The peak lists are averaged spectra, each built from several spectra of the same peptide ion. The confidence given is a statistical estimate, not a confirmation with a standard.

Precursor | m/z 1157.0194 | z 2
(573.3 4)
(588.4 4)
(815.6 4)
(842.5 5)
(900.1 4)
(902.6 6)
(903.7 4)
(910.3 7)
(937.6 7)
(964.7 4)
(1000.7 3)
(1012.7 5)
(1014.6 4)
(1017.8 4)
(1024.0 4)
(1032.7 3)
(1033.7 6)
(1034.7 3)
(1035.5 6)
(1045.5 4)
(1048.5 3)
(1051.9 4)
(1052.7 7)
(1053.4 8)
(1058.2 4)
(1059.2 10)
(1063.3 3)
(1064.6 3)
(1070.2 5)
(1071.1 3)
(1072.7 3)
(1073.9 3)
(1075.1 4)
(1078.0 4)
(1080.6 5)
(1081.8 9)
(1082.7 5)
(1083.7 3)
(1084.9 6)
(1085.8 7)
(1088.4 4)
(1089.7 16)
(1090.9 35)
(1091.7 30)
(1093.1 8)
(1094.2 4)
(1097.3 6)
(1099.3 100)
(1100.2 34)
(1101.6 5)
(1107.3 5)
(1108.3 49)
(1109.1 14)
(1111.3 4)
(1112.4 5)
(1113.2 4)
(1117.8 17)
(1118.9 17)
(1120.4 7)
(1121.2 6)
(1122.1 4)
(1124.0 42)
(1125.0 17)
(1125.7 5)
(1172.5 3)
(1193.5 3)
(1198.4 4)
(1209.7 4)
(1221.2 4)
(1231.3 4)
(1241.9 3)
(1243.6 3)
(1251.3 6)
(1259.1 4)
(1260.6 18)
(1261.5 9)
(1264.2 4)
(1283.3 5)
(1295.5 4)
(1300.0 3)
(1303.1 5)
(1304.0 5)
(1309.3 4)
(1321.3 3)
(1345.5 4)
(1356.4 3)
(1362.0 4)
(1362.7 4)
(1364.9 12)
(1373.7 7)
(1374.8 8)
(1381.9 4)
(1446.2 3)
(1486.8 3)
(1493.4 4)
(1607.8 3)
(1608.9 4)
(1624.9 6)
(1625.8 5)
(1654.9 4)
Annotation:
y5	588.4
y7	815.6
y8	902.6
y11	1260.6
y12	1373.7
y13	1486.8
b9	1053.4
b8-H3PO4	842.5
b9-H2O	1035.5
parent-H3PO4(2+)	1108.3
y8 isotope	903.7
y11 isotope	1261.5
Interpretation: PTEMNSS(ph)LLDNESNLNLVDK
Estimated probability: 0.55
Runners-up: PTEMNS(ph)SLLDNESNLNLVDK (0.40)
The site of the modification is ambiguous.

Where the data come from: The sample comes from Plasmodium falciparum. Fragmentation was done with CID. Fragment masses are of low resolution, good to about 0.5 m/z.